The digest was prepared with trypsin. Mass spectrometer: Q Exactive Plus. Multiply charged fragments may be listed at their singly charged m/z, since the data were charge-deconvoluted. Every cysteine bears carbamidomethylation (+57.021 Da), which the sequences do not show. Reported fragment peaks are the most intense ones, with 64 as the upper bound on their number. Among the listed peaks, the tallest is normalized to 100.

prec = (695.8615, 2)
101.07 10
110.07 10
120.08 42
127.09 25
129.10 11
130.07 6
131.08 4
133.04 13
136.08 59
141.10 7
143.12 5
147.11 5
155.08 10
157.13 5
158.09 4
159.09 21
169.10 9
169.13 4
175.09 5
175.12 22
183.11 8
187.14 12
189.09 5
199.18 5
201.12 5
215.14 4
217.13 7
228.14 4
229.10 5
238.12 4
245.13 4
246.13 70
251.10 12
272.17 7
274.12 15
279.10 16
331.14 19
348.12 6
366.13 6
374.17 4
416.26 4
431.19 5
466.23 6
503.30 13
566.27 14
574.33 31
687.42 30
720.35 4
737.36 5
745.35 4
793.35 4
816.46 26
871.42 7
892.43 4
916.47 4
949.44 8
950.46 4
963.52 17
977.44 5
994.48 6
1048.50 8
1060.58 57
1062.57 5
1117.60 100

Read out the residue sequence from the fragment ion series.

Precursor neutral mass is 1389.708 Da (m/z 695.8615, charge state 2+).

We read the y series from the C-terminus, starting from water plus a proton (19.018):
y1 175.12: +156.10 = R
y3 416.26: +241.14 = maybe L/I + Q; order not shown
y4 503.30: +87.04 = S
y5 574.33: +71.03 = A
y6 687.42: +113.09 = L/I
y7 816.46: +129.04 = E
y8 963.52: +147.06 = F
y9 1060.58: +97.06 = P
y10 1117.60: +57.02 = G
Subtracting the last y ion from MH+: 273.12 = maybe C(+57.02) + L/I, or S + W; order not shown

b series from the N-terminal end, starting value H+ (1.007):
b2 274.12: +273.11 = maybe C(+57.02) + L/I, or S + W; order not shown
b3 331.14: +57.02 = G

That gives <gap 273.11>GPFELAS<gap 241.14>R; these steps do not settle the rest. Mass does not tell L from I, so L stands for either.

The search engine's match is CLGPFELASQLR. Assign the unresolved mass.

C[Carbamidomethyl]L weighs 273.115, for the gap of 273.11.
QL weighs 241.143, for the gap of 241.14.
The peptide's calculated mass is 1389.707 Da.

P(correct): 0.99
Matched peaks: y1 at 175.12 | y3 at 416.26 | y4 at 503.30 | y5 at 574.33 | y6 at 687.42 | y7 at 816.46 | y8 at 963.52 | y9 at 1060.58 | y10 at 1117.60 | b2 at 274.12 | b3 at 331.14 | y1-NH3 at 158.09 | a1 at 133.04 | a2 at 246.13 | internal-GP-CO at 127.09 | internal-GP at 155.08 | internal-PF-CO at 217.13 | internal-PF at 245.13 | internal-PFE at 374.17 | internal-GPFE at 431.19 | imm(Q) at 101.07 | imm(F) at 120.08